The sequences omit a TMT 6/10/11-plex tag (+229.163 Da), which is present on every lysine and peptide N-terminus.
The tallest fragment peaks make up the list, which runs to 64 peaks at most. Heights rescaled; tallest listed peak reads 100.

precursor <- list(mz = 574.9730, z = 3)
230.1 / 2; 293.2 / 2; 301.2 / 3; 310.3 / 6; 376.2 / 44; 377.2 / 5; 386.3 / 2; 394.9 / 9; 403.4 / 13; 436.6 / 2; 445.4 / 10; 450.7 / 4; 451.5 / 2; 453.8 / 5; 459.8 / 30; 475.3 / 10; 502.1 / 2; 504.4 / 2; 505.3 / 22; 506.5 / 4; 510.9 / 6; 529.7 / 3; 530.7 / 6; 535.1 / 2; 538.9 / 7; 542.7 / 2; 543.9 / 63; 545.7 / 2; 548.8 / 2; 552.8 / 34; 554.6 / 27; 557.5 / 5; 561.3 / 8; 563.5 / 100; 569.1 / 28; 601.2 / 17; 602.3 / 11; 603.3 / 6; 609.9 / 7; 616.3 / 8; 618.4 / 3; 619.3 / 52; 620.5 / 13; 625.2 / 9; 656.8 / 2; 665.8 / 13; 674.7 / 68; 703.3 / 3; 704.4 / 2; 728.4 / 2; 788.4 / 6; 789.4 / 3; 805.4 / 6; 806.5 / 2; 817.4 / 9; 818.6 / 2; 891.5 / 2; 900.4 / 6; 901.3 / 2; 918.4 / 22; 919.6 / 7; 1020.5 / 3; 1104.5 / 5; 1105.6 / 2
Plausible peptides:
  EGSLSNTWNEK - 99%
Elemental formula: C69[13C]8H121N17[15N]2O25
Species: Homo sapiens
Residues the ladder does not order: E1-L4
Ions assigned: 310.3 y3²⁺; 376.2 y1; 377.2 y1 M+1; 403.4 y4²⁺; 450.7 b7-H2O²⁺; 453.8 y5²⁺; 459.8 b7²⁺; 475.3 a3; 505.3 y2; 510.9 y6²⁺; 543.9 b8-H2O²⁺; 552.8 b8²⁺; 554.6 y7²⁺; 569.1 p-H2O³⁺; 609.9 b9²⁺; 616.3 b4; 619.3 y3; 620.5 y3 M+1; 665.8 b10-H2O²⁺ or b10-NH3²⁺; 674.7 b10²⁺; 703.3 b5; 704.4 b5 M+1; 788.4 y4-NH3; 789.4 y4-NH3 M+1; 805.4 y4; 806.5 y4 M+1; 817.4 b6; 818.6 b6 M+1; 918.4 b7; 919.6 b7 M+1; 1020.5 y6; 1104.5 b8; 1105.6 b8 M+1

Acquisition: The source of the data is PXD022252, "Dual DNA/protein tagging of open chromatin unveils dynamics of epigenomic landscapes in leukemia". Sampled organism(s): Homo sapiens. The sample: material: nuclear lysate; extract: streptavidin enrichment of biotin-tagged chromatin proteins. The digestion used trypsin. Acquisition details: instrument LTQ Orbitrap, fragmentation CID. Low-resolution MS/MS; allow 0.5 m/z on fragment masses.